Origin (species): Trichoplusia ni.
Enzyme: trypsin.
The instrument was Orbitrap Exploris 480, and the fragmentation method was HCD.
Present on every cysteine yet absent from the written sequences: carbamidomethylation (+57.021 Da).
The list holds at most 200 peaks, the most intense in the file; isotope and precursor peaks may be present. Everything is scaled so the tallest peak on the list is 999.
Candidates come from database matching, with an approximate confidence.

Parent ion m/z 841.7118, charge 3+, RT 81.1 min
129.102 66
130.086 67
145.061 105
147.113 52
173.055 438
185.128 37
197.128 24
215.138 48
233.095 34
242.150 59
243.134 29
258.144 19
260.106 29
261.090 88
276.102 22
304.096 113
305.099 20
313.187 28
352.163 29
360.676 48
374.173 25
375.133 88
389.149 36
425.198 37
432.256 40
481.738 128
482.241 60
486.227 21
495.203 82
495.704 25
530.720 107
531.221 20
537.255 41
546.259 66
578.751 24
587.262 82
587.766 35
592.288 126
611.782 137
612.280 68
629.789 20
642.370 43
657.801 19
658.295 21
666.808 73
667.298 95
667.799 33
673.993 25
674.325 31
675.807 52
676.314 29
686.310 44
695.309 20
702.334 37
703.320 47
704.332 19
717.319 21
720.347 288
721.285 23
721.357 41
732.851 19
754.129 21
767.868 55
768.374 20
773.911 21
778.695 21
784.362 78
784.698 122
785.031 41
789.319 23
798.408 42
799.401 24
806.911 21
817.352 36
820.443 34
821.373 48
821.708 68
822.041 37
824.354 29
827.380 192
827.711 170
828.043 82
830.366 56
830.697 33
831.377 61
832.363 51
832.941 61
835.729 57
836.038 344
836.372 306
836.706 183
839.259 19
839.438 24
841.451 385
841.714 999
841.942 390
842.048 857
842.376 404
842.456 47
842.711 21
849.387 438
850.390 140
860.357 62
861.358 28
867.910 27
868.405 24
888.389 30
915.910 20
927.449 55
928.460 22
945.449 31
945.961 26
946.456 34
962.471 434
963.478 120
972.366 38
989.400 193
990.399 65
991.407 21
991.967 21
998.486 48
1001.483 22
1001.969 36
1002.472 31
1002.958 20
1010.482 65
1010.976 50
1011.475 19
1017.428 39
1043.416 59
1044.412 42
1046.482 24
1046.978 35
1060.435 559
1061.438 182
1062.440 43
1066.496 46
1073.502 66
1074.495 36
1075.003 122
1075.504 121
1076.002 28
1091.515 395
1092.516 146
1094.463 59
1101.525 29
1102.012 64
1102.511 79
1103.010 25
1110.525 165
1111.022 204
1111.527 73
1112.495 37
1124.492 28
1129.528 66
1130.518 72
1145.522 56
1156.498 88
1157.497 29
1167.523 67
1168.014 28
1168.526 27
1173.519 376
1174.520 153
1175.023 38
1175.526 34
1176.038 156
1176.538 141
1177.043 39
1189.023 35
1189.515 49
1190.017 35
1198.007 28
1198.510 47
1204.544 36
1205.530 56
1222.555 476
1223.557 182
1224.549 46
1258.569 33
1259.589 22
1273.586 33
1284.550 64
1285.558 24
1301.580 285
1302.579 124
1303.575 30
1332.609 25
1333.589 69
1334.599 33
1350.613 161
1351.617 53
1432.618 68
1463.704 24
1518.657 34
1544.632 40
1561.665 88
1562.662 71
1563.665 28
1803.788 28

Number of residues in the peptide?
20 residues.

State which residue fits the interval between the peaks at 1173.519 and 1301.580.
The difference is 128.061, which corresponds to glutamine (Q), residue mass 128.059.

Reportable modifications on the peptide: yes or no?
Yes. To report: carbamylation on the N-terminus.

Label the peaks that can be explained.
147.113 -> y1 +K | 432.256 -> y3 +RE | 592.288 -> y4 +C | 720.347 -> y5 +Q | 360.676 -> y5^2 | 849.387 -> y6 +E | 425.198 -> y6^2 | 962.471 -> y7 +L | 481.738 -> y7^2 | 1091.515 -> y8 +E | 546.259 -> y8^2 | 1222.555 -> y9 +M | 611.782 -> y9^2 | 1350.613 -> y10 +Q | 675.807 -> y10^2 | 1463.704 -> y11 +L | 767.868 -> y12^2 +A | 867.910 -> y14^2 +AE | 1010.482 -> y16^2 +ER | 1075.003 -> y17^2 +E | 1110.525 -> y18^2 +A | 1176.038 -> y19^2 +M | 784.362 -> y19^3 | 173.055 -> b1 +(carb)-E | 304.096 -> b2 +M | 375.133 -> b3 +A | 789.319 -> b6 +EER | 860.357 -> b7 +A | 989.400 -> b8 +E | 495.203 -> b8^2 | 1060.435 -> b9 +A | 530.720 -> b9^2 | 1173.519 -> b10 +L | 587.262 -> b10^2 | 1301.580 -> b11 +Q | 1432.618 -> b12 +M | 1561.665 -> b13 +E | 1803.788 -> b15 +LE | 1124.492 -> b18^2 +QCR | 1189.023 -> b19^2 +E | 129.102 -> y1-H2O | 130.086 -> y1-NH3 | 258.144 -> y2-H2O | 702.334 -> y5-H2O | 703.320 -> y5-NH3 | 352.163 -> y5-NH3^2 | 831.377 -> y6-H2O | 832.363 -> y6-NH3 | 945.449 -> y7-NH3 | 1073.502 -> y8-H2O | 537.255 -> y8-H2O^2 | 1204.544 -> y9-H2O | 1205.530 -> y9-NH3 | 1332.609 -> y10-H2O | 1333.589 -> y10-NH3 | 666.808 -> y10-H2O^2 | 667.298 -> y10-NH3^2 | 1001.483 -> y16-H2O^2 | 1001.969 -> y16-NH3^2 | 1066.496 -> y17-NH3^2 | 1101.525 -> y18-H2O^2 | 1102.012 -> y18-NH3^2 | 1167.523 -> y19-NH3^2 | 972.366 -> b8-NH3 | 1043.416 -> b9-NH3 | 1156.498 -> b10-NH3 | 578.751 -> b10-NH3^2 | 1284.550 -> b11-NH3 | 1544.632 -> b13-NH3 | 145.061 -> a1 | 276.102 -> a2 | 1145.522 -> a10 | 1273.586 -> a11 | 836.038 -> precursor-NH3^3 | 841.714 -> precursor^3 | 185.128 -> int. AL | 215.138 -> int. EL-CO | 233.095 -> int. ME-CO | 242.150 -> int. LQ | 243.134 -> int. EL | 260.106 -> int. QM | 261.090 -> int. ME | 313.187 -> int. ALQ | 374.173 -> int. MEL | 389.149 -> int. QME | 486.227 -> int. AEER | 531.221 -> int. LEQC | 305.099 -> b2 13C | 482.241 -> y7^2 13C | 495.704 -> b8^2 13C | 587.766 -> b10^2 13C | 612.280 -> y9^2 13C | 667.799 -> y10-NH3^2 13C | 676.314 -> y10^2 13C | 721.357 -> y5 13C | 768.374 -> y12^2 13C | 784.698 -> y19^3 13C | 785.031 -> y19^3 13C2 | 836.372 -> precursor-NH3^3 13C | 836.706 -> precursor-NH3^3 13C2 | 842.048 -> precursor^3 13C | 842.376 -> precursor^3 13C2 | 842.711 -> precursor^3 13C3 | 850.390 -> y6 13C | 861.358 -> b7 13C | 868.405 -> y14^2 13C | 946.456 -> y7-NH3 13C | 963.478 -> y7 13C | 990.399 -> b8 13C | 991.407 -> b8 13C2 | 1002.472 -> y16-NH3^2 13C | 1010.976 -> y16^2 13C | 1011.475 -> y16^2 13C2 | 1044.412 -> b9-NH3 13C | 1061.438 -> b9 13C | 1062.440 -> b9 13C2 | 1075.504 -> y17^2 13C | 1076.002 -> y17^2 13C2 | 1092.516 -> y8 13C | 1102.511 -> y18-NH3^2 13C | 1103.010 -> y18-NH3^2 13C2 | 1111.022 -> y18^2 13C | 1111.527 -> y18^2 13C2 | 1157.497 -> b10-NH3 13C | 1168.014 -> y19-NH3^2 13C | 1168.526 -> y19-NH3^2 13C2 | 1174.520 -> b10 13C | 1175.526 -> b10 13C2 | 1176.538 -> y19^2 13C | 1177.043 -> y19^2 13C2 | 1189.515 -> b19^2 13C | 1190.017 -> b19^2 13C2 | 1223.557 -> y9 13C | 1285.558 -> b11-NH3 13C | 1302.579 -> b11 13C | 1303.575 -> b11 13C2 | 1334.599 -> y10-NH3 13C | 1351.617 -> y10 13C | 1562.662 -> b13 13C | 1563.665 -> b13 13C2

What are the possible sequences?
(carb)-EMAEERAEALQMELEQCREK (90%)